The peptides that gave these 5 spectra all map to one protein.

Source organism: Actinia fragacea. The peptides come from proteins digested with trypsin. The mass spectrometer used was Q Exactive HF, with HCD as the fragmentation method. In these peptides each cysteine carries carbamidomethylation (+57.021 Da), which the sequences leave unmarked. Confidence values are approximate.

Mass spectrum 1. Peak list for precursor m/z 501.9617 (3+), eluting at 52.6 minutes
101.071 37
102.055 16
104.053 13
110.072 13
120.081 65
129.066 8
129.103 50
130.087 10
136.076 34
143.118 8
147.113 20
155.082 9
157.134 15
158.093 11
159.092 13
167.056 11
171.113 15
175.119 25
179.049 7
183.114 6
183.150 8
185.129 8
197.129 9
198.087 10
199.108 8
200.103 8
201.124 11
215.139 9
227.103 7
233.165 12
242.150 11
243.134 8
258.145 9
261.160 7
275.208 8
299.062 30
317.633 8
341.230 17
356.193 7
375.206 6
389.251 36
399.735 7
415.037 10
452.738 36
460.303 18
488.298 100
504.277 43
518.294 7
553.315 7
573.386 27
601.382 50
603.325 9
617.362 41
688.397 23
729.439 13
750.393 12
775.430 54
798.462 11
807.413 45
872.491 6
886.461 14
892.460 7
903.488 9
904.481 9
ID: RAIFIQSAIDTLR
Confidence: firm
Interpreted peaks: [(101.07, "imm(Q)"), (120.08, "imm(F)"), (157.13, "internal-AI-28"), (158.09, "y1-17"), (175.12, "y1"), (185.13, "internal-AI"), (197.13, "internal-TL-18"), (215.14, "internal-TL"), (233.17, "internal-IF-28"), (242.15, "internal-IQ"), (261.16, "internal-IF"), (341.23, "b3"), (389.25, "y3"), (399.74, "b7-18^2+"), (460.30, "a4"), (488.30, "b4"), (504.28, "y4"), (573.39, "a5"), (601.38, "b5"), (617.36, "y5"), (688.40, "y6"), (729.44, "b6"), (775.43, "y7"), (798.46, "b7-18"), (886.46, "y8-17"), (903.49, "y8")]

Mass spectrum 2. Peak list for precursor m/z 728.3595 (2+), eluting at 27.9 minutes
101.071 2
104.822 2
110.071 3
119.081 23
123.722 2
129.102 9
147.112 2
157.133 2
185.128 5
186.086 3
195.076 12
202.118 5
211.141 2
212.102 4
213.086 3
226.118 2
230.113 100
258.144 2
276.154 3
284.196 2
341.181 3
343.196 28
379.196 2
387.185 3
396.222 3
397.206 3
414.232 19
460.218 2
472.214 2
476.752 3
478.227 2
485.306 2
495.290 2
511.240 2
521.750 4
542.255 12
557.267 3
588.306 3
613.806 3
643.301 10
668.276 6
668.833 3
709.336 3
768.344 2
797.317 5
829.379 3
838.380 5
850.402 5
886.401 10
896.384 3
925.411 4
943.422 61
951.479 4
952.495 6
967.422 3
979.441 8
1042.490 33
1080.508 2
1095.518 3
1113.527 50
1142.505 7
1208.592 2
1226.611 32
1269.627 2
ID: TQIAVGGWTHEEK
Confidence: good
Interpreted peaks: [(101.07, "imm(Q)"), (110.07, "imm(H)"), (129.10, "y1-18"), (147.11, "y1"), (157.13, "internal-IA-28"), (185.13, "internal-IA"), (202.12, "a2"), (212.10, "b2-18"), (213.09, "b2-17"), (230.11, "b2"), (258.14, "y2-18"), (276.15, "y2"), (284.20, "internal-IAV"), (343.20, "b3"), (387.19, "y3-18"), (396.22, "b4-18"), (397.21, "b4-17"), (414.23, "b4"), (472.21, "y8^2+"), (495.29, "b5-18"), (521.75, "y9^2+"), (542.26, "y4"), (557.27, "y10^2+"), (613.81, "y11^2+"), (643.30, "y5"), (668.83, "y12-18^2+"), (829.38, "y6"), (886.40, "y7"), (925.41, "y8-18"), (943.42, "y8"), (1042.49, "y9"), (1095.52, "y10-18"), (1113.53, "y10"), (1208.59, "y11-18"), (1226.61, "y11")]

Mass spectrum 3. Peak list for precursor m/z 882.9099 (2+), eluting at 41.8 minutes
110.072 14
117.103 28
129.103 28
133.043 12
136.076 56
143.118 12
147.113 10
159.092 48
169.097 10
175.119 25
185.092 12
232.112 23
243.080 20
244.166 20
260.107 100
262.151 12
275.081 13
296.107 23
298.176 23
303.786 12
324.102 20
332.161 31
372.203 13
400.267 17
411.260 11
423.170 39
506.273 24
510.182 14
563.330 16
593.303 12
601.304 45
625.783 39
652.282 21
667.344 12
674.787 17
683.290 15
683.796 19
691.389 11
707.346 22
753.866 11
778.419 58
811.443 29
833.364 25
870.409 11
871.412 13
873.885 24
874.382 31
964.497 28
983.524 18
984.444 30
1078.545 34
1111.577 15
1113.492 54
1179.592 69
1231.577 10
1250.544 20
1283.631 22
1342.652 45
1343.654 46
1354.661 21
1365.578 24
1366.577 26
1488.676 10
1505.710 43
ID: VCYYTNWSQYRPK
Confidence: firm
Interpreted peaks: [(129.10, "y1-18"), (133.04, "imm(C(cam))"), (136.08, "imm(Y)"), (147.11, "y1"), (159.09, "imm(W)"), (232.11, "a2"), (244.17, "y2"), (260.11, "b2"), (296.11, "internal-CY-28"), (324.10, "internal-CY"), (400.27, "y3"), (423.17, "b3"), (563.33, "y4"), (691.39, "y5"), (778.42, "y6"), (964.50, "y7"), (1078.55, "y8"), (1179.59, "y9"), (1342.65, "y10"), (1343.65, "y10 iso1"), (1505.71, "y11")]
Looks chimeric with: SPLLAGDQTAPIPNSQR (2+), giving y1 175.12, b2 185.09, b3 298.18, b4 411.26, y5 601.30, y7 811.44, y9 983.52, y12 1283.63

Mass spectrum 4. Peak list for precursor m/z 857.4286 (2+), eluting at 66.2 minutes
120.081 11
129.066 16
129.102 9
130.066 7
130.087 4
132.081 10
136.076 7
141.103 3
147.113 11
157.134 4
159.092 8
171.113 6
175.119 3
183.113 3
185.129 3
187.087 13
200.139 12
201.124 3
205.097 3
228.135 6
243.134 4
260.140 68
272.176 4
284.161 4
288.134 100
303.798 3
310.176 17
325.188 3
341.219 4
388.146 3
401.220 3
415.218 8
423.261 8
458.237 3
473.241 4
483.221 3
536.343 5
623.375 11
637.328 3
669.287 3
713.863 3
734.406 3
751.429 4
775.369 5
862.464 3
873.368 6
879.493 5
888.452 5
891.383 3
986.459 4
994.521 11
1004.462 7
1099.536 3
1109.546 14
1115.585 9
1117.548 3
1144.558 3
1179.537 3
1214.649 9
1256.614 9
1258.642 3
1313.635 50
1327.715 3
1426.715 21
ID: TWIGFDDQQSLIYK
Confidence: firm
Interpreted peaks: [(120.08, "imm(F)"), (129.10, "y1-18"), (130.09, "y1-17"), (136.08, "imm(Y)"), (147.11, "y1"), (159.09, "imm(W)"), (171.11, "internal-IG"), (183.11, "internal-SL-18"), (201.12, "internal-SL"), (205.10, "internal-GF"), (260.14, "a2"), (288.13, "b2"), (310.18, "y2"), (401.22, "b3"), (423.26, "y3"), (458.24, "b4"), (536.34, "y4"), (623.38, "y5"), (713.86, "y12^2+"), (734.41, "y6-17"), (751.43, "y6"), (862.46, "y7-17"), (879.49, "y7"), (994.52, "y8"), (1109.55, "y9"), (1256.61, "y10"), (1313.64, "y11"), (1426.72, "y12")]

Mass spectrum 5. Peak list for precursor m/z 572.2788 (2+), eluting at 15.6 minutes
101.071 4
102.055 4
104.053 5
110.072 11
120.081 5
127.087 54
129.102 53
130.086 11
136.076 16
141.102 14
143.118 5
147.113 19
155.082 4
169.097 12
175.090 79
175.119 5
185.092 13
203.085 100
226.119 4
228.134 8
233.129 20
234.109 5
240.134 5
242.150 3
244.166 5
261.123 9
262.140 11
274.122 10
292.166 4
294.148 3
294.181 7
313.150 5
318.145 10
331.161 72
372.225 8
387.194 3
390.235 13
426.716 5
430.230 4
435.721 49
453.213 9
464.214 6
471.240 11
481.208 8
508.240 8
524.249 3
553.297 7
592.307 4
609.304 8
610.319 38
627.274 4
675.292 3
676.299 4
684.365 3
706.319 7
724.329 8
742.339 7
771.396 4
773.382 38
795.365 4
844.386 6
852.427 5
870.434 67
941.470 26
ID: AMAPYGYKDK
Confidence: firm
Interpreted peaks: [(104.05, "imm(M)"), (129.10, "y1-18"), (130.09, "y1-17"), (136.08, "imm(Y)"), (141.10, "internal-AP-28"), (147.11, "y1"), (169.10, "internal-AP"), (175.09, "a2"), (203.09, "b2"), (233.13, "internal-PY-28"), (261.12, "internal-PY"), (262.14, "y2"), (274.12, "b3"), (292.17, "internal-YK"), (318.15, "internal-PYG"), (372.23, "y3-18"), (387.19, "y6^2+"), (390.24, "y3"), (426.72, "y7-18^2+"), (435.72, "y7^2+"), (464.21, "internal-GYKD"), (471.24, "y8^2+"), (481.21, "internal-PYGY"), (553.30, "y4"), (592.31, "y5-18"), (609.30, "internal-PYGYK"), (610.32, "y5"), (724.33, "internal-PYGYKD"), (773.38, "y6"), (852.43, "y7-18"), (870.43, "y7"), (941.47, "y8")]

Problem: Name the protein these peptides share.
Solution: Acidic mammalian chitinase-like (LOC116305530, A0A6P8IZG9, Actinia tenebrosa).

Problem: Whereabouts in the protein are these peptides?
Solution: VCYYTNWSQYRPK (23-35), TQIAVGGWTHEEK (92-104), RAIFIQSAIDTLR (118-130), AMAPYGYKDK (600-609), TWIGFDDQQSLIYK (610-623).

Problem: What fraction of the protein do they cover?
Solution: Coverage = 63/757 residues = 8%.